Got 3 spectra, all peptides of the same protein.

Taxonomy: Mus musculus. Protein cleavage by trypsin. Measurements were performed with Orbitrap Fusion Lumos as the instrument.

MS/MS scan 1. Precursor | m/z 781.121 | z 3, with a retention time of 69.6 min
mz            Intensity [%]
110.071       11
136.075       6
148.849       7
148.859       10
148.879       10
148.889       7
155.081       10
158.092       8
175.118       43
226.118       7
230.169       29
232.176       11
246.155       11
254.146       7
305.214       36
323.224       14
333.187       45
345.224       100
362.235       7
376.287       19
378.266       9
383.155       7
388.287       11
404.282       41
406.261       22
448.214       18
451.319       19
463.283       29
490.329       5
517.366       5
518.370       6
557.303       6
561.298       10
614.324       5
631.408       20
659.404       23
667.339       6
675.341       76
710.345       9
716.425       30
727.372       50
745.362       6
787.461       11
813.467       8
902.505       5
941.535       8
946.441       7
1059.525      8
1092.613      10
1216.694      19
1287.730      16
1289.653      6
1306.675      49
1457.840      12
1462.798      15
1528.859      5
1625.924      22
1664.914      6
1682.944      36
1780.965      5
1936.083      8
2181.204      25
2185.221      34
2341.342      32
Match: [+304.2071]-TGPVGPAGLAGK[+304.2071]P[+15.9949]GPDGLR - good
Fragment ions:
- 155.08: internal GP
- 158.09: y1-NH3+
- 175.12: y1+
- 226.12: internal GPA
- 305.21: tag ion
- 345.22: y3+
- 378.27: a1+
- 383.16: internal P[+15.9949]GPD
- 406.26: b1+
- 463.28: b2+
- 490.33: internal GK[+304.2071]
- 557.30: y5+
- 614.32: y6+
- 631.41: a4+
- 659.40: b4+
- 710.35: y7-NH3+
- 716.43: b5+
- 727.37: y7+
- 941.54: b8+
- 1216.69: y9+
- 1287.73: y10+
- 1457.84: y12+
- 1528.86: y13+
- 1625.92: y14+
- 1682.94: y15+
- 1936.08: y18+
- 2341.34: p+

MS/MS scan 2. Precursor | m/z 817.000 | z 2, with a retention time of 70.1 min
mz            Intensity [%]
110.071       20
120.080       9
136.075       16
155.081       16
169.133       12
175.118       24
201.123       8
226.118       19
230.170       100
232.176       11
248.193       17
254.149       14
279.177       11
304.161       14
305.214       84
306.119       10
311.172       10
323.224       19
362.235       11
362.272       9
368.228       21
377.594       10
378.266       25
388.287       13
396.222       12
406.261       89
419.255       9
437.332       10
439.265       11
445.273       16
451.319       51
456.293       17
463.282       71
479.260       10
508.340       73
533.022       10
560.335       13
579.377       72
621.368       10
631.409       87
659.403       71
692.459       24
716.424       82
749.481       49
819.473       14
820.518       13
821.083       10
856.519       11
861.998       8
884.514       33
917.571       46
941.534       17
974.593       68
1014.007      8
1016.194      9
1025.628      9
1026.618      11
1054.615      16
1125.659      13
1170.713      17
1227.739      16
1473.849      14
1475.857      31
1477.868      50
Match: [+304.2071]-TGPVGPAGLAGK[+304.2071] - firm
Fragment ions:
- 155.08: internal GP
- 226.12: internal GPA
- 254.15: internal GPV
- 305.21: tag ion
- 311.17: internal GPVG
- 378.27: a1+
- 406.26: b1+
- 445.27: b2-H2O+
- 451.32: y1+
- 463.28: b2+
- 479.26: internal PVGPAG
- 508.34: y2+
- 560.34: b3+
- 579.38: y3+
- 631.41: a4+
- 659.40: b4+
- 692.46: y4+
- 716.42: b5+
- 749.48: y5+
- 820.52: y6+
- 856.52: a7+
- 884.51: b7+
- 917.57: y7+
- 941.53: b8+
- 974.59: y8+
- 1026.62: a9+
- 1054.62: b9+
- 1125.66: b10+
- 1170.71: y10+
- 1227.74: y11+

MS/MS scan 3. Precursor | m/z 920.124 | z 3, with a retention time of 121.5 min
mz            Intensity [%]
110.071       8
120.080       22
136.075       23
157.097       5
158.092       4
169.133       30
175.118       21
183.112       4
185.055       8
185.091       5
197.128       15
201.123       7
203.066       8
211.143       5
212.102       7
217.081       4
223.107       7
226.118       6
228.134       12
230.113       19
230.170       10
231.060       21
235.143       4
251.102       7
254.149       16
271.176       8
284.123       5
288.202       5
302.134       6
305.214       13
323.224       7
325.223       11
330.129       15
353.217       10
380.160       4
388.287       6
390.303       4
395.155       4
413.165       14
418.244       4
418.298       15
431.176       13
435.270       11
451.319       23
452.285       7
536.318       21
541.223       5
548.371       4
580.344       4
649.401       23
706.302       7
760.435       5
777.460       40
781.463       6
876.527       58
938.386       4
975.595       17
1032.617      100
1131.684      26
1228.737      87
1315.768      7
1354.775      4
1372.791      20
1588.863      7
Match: DDVTQFSYVDSEGSPVGVVQLTFLR - firm
Fragment ions:
- 120.08: F immonium
- 136.08: Y immonium
- 157.10: internal VG
- 158.09: y1-NH3+
- 169.13: internal PV-CO
- 175.12: y1+
- 183.11: internal VT-H2O
- 185.09: internal SP
- 197.13: internal PV
- 201.12: internal VT
- 203.07: a2+
- 212.10: internal TQ-H2O
- 217.08: internal SE
- 223.11: internal SY-CO
- 228.13: internal VQ
- 230.11: internal TQ
- 231.06: b2+
- 251.10: internal SY
- 254.15: internal PVG
- 271.18: y2-NH3+
- 288.20: y2+
- 302.13: a3+
- 330.13: b3+
- 353.22: internal PVGV
- 413.17: b4-H2O+
- 418.24: y3-NH3+
- 431.18: b4+
- 435.27: y3+
- 452.29: internal PVGVV
- 536.32: y4+
- 541.22: b5-H2O+
- 580.34: internal PVGVVQ
- 649.40: y5+
- 706.30: b6+
- 760.44: y6-NH3+
- 777.46: y6+
- 876.53: y7+
- 938.39: b8-H2O+
- 975.60: y8+
- 1032.62: y9+
- 1131.68: y10+
- 1228.74: y11+
- 1315.77: y12+
- 1354.78: y13-H2O+
- 1372.79: y13+
- 1588.86: y15+

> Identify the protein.
Collagen alpha-2(XI) chain (Col11a2, Q64739).